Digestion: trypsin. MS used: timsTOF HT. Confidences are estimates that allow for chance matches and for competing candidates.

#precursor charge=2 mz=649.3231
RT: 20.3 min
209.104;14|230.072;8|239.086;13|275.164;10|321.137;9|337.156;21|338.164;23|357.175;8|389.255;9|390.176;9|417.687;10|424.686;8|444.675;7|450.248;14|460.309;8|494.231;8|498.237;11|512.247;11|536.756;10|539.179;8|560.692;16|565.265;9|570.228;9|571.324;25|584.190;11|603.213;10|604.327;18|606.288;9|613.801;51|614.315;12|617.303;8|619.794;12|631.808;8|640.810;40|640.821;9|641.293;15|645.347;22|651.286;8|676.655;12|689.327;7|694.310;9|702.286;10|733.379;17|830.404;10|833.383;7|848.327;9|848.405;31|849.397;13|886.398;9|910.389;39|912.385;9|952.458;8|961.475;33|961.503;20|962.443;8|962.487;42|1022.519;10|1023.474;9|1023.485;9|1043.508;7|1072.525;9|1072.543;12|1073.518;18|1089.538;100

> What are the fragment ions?
604.327	y5
733.379	y6
848.405	y7
961.475	y8
1089.538	y9
613.801	y10 2+
209.104	b2
337.156	b3
450.248	b4
565.265	b5
694.310	b6
910.389	b8
1023.474	b9
512.247	b9 2+
830.404	y7-H2O
1072.525	y9-NH3
536.756	y9-NH3 2+
640.810	parent-NH3 2+
357.175	int(QID)
494.231	int(HQID)

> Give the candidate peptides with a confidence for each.
AHQIDETDIQK [near certain, 99%]

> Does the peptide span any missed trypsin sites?
No site was missed.

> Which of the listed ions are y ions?
y5, y6, y7, y8, y9 and y10.

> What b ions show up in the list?
b2, b3, b4, b5, b6, b8 and b9.